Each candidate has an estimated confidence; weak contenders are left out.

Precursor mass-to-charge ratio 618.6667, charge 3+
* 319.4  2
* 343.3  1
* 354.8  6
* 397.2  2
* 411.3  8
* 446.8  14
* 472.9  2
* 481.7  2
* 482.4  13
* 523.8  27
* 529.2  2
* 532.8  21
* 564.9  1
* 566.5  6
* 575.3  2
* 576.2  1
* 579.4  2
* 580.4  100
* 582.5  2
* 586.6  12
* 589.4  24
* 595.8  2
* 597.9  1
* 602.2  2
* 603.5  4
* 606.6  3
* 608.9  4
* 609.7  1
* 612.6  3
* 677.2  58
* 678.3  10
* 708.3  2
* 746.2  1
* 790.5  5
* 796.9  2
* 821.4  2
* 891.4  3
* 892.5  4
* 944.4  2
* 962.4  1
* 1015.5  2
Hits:
1) (+229.16)-HQAAALAATLGPC(+57.02)TSR (99%)
Modifications: a TMT 6/10/11-plex tag on the N-terminus and carbamidomethylation on C13 | Formula: C75[13C]4H133N24[15N]O24S | Theoretical neutral mass: 1852.9781 Da | Share of listed intensity explained: 82% | Bonds covered: 7 of 15 | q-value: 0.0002 | Taxon: Paratrimastix pyriformis | Observed mass: 1852.978 Da | Order not shown by the fragments: H1-A3, G11-R16
Assigned peaks: 580.4 b_10-H2O++, 677.2 y_6, 523.8 b_9-H2O++, 589.4 b_10++, 532.8 b_9++, 482.4 b_8++, 678.3 y_6 M+1, 411.3 b_6++, 354.8 b_5++, 566.5 b_3, 790.5 y_7, 608.9 b_11-H2O++, 892.5 b_7, 891.4 y_8, 612.6 precursor-H2O+++, 821.4 b_6, 944.4 y_9-H2O, 962.4 y_9

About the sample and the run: The specimen is from Paratrimastix pyriformis. Sample details: material: cells; tmt channels: differential centrifugation subcellular fractions (LOPIT). Digestion: trypsin. The measurements used Orbitrap Fusion as the mass spectrometer and CID for fragmentation. Fragment tolerance: 0.5 m/z.